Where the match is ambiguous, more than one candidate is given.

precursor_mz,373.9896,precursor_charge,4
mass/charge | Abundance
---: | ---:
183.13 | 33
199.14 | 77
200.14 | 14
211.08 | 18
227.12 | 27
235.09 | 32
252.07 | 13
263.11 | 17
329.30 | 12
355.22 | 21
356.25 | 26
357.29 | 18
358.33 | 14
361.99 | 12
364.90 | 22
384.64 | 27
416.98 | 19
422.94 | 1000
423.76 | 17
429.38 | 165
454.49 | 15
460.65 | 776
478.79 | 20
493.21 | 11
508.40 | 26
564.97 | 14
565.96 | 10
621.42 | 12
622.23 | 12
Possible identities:
#1 HYKILKHIIISK: 0.40
#2 something else: 0.60
Measured neutral mass: 1491.929 Da
Annotation:
b7(2+)	460.65
b3	429.38
b8-18(2+)	508.40

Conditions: Species: Staphylococcus aureus subsp. aureus str. Newman. Protease used: trypsin. Fragments were measured at unit resolution, so match them within 0.5 m/z.